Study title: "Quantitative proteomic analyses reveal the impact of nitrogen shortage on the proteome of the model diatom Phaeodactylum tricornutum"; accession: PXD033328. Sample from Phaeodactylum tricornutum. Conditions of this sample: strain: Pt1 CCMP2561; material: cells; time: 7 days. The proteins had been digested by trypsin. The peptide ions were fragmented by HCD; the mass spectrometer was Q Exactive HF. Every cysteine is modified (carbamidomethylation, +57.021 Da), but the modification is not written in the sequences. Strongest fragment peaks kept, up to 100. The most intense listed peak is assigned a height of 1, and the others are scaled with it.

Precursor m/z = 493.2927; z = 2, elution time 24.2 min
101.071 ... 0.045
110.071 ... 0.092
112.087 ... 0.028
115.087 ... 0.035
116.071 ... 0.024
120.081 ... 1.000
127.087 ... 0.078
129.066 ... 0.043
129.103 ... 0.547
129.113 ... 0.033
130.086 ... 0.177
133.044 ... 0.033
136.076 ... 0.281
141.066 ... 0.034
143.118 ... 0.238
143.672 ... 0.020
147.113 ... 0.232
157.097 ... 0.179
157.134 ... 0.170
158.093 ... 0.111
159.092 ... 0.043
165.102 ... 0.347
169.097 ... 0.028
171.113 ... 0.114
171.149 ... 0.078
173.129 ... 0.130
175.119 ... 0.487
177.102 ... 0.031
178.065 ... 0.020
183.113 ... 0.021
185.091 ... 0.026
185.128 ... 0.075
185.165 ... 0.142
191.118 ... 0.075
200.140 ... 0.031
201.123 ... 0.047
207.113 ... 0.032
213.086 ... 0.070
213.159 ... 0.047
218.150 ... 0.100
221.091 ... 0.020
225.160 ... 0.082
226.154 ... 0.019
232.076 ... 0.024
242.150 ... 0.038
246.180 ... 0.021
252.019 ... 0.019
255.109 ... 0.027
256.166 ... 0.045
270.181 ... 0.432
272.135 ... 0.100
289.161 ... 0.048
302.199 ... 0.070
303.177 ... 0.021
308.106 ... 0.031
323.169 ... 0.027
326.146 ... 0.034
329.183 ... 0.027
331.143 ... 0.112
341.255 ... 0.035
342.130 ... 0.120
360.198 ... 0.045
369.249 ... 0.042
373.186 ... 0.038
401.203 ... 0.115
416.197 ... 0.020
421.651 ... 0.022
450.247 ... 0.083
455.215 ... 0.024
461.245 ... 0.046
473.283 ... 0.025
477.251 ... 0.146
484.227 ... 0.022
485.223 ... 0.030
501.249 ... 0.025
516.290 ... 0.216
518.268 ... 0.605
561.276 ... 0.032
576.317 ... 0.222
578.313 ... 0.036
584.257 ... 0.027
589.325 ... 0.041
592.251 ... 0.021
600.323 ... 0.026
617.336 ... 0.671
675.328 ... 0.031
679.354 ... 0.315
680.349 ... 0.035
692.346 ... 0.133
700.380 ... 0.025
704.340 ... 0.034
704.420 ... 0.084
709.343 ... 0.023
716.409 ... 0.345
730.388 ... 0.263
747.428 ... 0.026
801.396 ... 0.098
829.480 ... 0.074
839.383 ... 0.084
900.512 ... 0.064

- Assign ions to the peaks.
  y1 175.119; y2 289.161; y4 461.245; y5 518.268; y6 617.336; y7 716.409; y8 829.480; b2 157.097; b3 270.181; b4 369.249; y1-NH3 158.093; y2-NH3 272.135; y3-NH3 373.186; a2 129.103; a4 341.255; VVG internal 256.166; VGAT internal 329.183; R-NH3 immonium 112.087; R immonium 129.113

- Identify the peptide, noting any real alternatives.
    GVIVVGATNR (confident, 99%)

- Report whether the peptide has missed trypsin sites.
  Zero.

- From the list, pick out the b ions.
  b2, b3 and b4.

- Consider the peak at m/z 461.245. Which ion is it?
  That's y4 at m/z 461.245, in other words the last 4 residues (ATNR), charge 1+.

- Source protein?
  ATP-dependent zinc metalloprotease FtsH (ftsH, A0A6B9XNC3), residues 318 to 327.